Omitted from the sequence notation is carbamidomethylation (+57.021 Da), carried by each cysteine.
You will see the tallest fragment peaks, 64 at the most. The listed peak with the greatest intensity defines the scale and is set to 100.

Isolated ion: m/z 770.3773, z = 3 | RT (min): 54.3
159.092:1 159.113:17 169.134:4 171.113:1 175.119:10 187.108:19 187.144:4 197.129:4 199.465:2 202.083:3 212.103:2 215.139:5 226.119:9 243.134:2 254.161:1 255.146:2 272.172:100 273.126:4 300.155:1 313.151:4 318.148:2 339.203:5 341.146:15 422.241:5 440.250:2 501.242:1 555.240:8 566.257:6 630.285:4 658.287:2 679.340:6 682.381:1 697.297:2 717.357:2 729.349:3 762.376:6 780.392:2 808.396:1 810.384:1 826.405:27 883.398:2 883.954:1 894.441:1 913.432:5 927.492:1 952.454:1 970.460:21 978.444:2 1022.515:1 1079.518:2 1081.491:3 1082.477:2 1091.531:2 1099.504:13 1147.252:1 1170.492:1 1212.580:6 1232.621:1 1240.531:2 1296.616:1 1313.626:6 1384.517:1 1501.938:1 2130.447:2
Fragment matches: y1 175.12, y2 272.17, y4 501.24, y5 630.29, y6 729.35, y7 826.41, y8 913.43, y9 970.46, y10 1099.50, y11 1212.58, y12 1313.63, b2 187.11, b3 318.15, b7 658.29, b9 883.40, y2-H2O 254.16, y2-NH3 255.15, y7-H2O 808.40, y9-H2O 952.45, y10-H2O 1081.49, y10-NH3 1082.48, y12-NH3 1296.62, b11-H2O 1079.52, a2 159.11, int. PV-CO 169.13, int. IT-CO 187.14, int. PV 197.13, int. PGG 212.10, int. IT 215.14, int. PQ 226.12, int. LE 243.13, int. LEG 300.16, int. PQI 339.20, int. PGGE 341.15, int. PQIT 440.25, int. PVEND 555.24, int. PGGEPQ 566.26, int. PQITLE 682.38
Possible identities:
1. SVMPGGEPQITLEGSPVENDPR (99%)
Modified residues: none; Monoisotopic mass: 2308.1005 Da; Mass error: +4.1 ppm; Neutral mass: 2308.110 Da

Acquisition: The sample was obtained from Schistosoma mansoni. Experimental condition: material: esophageal fragment; time: adult, 45 days after mouse infection. Digested with trypsin.